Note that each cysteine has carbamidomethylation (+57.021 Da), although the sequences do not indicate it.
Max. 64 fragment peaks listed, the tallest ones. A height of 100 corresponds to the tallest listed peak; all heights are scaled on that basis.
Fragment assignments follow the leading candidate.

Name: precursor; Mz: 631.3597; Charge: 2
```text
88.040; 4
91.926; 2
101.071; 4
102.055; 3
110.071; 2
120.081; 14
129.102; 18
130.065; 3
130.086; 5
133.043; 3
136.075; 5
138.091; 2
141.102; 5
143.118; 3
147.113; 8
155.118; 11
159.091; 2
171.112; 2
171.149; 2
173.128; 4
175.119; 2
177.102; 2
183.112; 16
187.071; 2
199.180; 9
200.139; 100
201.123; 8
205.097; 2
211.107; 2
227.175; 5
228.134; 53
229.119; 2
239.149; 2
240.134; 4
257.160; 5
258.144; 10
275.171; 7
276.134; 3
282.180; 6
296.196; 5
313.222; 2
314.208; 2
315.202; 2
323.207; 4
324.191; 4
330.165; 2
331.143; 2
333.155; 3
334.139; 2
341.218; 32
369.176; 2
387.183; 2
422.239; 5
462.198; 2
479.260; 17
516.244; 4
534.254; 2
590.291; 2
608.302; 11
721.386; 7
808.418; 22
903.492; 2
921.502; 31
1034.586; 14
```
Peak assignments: 147.113 (y1+ +K), 275.171 (y2+ +Q), 422.239 (y3+ +F), 479.260 (y4+ +G), 608.302 (y5+ +E), 721.386 (y6+ +I), 808.418 (y7+ +S), 921.502 (y8+ +L), 1034.586 (y9+ +I), 228.134 (b2+ +NL), 341.218 (b3+ +I), 129.102 (y1-H2O+), 130.086 (y1-NH3+), 257.160 (y2-H2O+), 258.144 (y2-NH3+), 590.291 (y5-H2O+), 903.492 (y8-H2O+), 211.107 (b2-NH3+), 323.207 (b3-H2O+), 324.191 (b3-NH3+), 200.139 (a2+), 313.222 (a3+), 173.128 (internal-LS-CO), 177.102 (internal-GF-CO), 183.112 (internal-LS-H2O), 187.071 (internal-EG), 199.180 (internal-LI-CO), 201.123 (internal-LS), 205.097 (internal-GF), 227.175 (internal-LI), 276.134 (internal-FQ), 296.196 (internal-ILS-H2O), 314.208 (internal-ILS), 330.165 (internal-SIE), 333.155 (internal-GFQ), 334.139 (internal-EGF), 462.198 (internal-EGFQ), 101.071 (imm(Q)), 102.055 (imm(E)), 120.081 (imm(F))
Peptide matches:
1. NLILSIEGFQK	almost certain
Modifications: none
Precursor mass error: -2.3 ppm
Share of listed intensity explained: 85%
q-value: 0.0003
Protein's organism: Acetivibrio thermocellus
Observed mass: 1260.705 Da

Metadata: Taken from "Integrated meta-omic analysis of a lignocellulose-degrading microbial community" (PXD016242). Recorded for this sample: organism: SEM1b microbial consortium (Ruminiclostridium thermocellum, Coprothermobacter proteolyticus, Methanothermobacter thermautotrophicus and others); material: cells from culture; medium: spruce cellulose medium; time: 13 h. Cleaved with trypsin. Which instrument and fragmentation? Q Exactive and HCD.